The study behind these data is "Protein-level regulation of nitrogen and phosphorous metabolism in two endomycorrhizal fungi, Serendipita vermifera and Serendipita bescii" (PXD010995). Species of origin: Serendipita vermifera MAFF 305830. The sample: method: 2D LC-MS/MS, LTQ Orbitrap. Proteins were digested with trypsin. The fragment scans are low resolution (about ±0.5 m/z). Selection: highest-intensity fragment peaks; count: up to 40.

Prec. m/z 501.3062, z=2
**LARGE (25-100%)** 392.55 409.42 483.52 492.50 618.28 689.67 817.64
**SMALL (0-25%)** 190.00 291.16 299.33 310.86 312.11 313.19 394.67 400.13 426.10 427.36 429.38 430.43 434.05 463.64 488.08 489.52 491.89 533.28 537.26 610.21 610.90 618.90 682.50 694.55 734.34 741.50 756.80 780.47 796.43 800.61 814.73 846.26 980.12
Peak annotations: y3 +SGK = 291.16 | y6 +LIT = 618.28 | y7 +A = 689.67 | y8 +Q = 817.64 | y8++ = 409.42 | b3 +ALQ = 313.19 | b6 +ALI = 610.21 | b7-NH3 = 694.55 | b8-H2O = 780.47 | precursor-H2O++ = 492.50
Interpretation: ALQALITSGK (prob. 0.99)
Mass error: +6.1 ppm
Intensity explained: 51%
Protein's organism: Serendipita vermifera
Precursor neutral mass: 1000.598 Da